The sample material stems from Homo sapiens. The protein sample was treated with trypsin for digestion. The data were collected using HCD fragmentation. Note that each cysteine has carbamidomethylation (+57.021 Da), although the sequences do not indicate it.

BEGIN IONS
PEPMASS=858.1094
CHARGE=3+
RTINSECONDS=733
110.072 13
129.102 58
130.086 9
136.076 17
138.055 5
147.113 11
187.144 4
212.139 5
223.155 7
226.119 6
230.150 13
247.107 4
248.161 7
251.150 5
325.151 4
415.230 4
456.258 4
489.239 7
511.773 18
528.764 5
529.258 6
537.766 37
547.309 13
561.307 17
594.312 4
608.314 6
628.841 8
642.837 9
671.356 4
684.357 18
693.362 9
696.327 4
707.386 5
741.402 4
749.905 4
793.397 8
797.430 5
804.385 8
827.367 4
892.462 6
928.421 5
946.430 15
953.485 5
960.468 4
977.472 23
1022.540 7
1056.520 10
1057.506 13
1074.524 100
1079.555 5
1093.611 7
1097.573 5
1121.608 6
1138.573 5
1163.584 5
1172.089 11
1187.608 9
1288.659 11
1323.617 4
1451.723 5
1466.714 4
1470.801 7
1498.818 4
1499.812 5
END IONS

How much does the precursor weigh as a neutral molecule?
The expression (m/z − 1.00728) × 3 evaluates to 2571.306 Da.

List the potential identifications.
TKGQPREPQVYTLPPSREEMTK
Probability correct: 99%

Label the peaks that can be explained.
ion	m/z
y1-H2O	129.102
y1-NH3	130.086
immonium Y	136.076
y1	147.113
b2-H2O	212.139
int. QP	226.119
b2	230.150
y2	248.161
b4	415.230
y8(2+)	489.239
b9(2+)	511.773
y9-H2O(2+)	528.764
y9-NH3(2+)	529.258
y9(2+)	537.766
b10(2+)	561.307
y10(2+)	594.312
int. PREPQ	608.314
b11(2+)	642.837
b12-H2O(2+)	684.357
b12(2+)	693.362
int. PPSREE	696.327
int. PREPQV	707.386
b13(2+)	749.905
b7	797.430
y8	977.472
b9	1022.540
y9-H2O	1056.520
y9-NH3	1057.506
y9	1074.524
y18(2+)	1079.555
a10	1093.611
b19(2+)	1097.573
b10	1121.608
y20-NH3(2+)	1163.584
y20(2+)	1172.089
y10	1187.608
y11	1288.659
y12	1451.723

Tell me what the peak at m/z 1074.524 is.
The identity of the m/z 1074.524 peak is y9: the last 9 residues (PPSREEMTK), charge 1+.

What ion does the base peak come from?
That peak, m/z 1074.524, is y9: the last 9 residues (PPSREEMTK), charge 1+.